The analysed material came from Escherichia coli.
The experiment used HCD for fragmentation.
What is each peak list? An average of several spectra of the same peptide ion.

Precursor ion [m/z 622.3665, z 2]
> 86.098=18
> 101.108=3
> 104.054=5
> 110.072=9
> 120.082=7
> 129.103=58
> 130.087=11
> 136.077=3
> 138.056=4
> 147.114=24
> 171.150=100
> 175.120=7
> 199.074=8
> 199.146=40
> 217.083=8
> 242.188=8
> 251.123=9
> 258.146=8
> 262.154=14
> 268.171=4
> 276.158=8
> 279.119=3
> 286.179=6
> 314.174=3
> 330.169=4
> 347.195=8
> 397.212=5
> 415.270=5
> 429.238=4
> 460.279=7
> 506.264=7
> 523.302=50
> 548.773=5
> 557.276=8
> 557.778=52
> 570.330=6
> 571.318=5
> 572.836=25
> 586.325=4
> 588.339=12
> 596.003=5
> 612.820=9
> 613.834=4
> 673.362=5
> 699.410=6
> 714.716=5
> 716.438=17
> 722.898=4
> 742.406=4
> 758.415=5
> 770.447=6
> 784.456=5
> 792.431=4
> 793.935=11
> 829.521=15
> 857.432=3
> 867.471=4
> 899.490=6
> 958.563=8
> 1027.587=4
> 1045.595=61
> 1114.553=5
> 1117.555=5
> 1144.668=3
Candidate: VVSELKQLAEK
Reliability: very high
Formula: C55H98N14O18 | From protein: DNA topoisomerase 1 (topA, P06612) | Protein positions: 92-102 | Species: Escherichia coli | Residues the ladder does not order: none
Matched peaks:
- immonium L/I, 86.098
- immonium K, 101.108
- y1-H2O, 129.103
- y1-NH3, 130.087
- y1, 147.114
- a2, 171.150
- internal SE-H2O, 199.074
- b2, 199.146
- internal SE, 217.083
- internal LK, 242.188
- y2-H2O, 258.146
- b3-H2O, 268.171
- y2, 276.158
- b3, 286.179
- internal LAE, 314.174
- y3-NH3, 330.169
- y3, 347.195
- b4-H2O, 397.212
- internal VSEL, 429.238
- y4, 460.279
- y9++, 523.302
- y5-H2O, 570.330
- y5-NH3, 571.318
- y10++, 572.836
- y5, 588.339
- y6-NH3, 699.410
- y6, 716.438
- b7, 784.456
- y7, 829.521
- y8, 958.563
- y9-H2O, 1027.587
- y9, 1045.595
- y10, 1144.668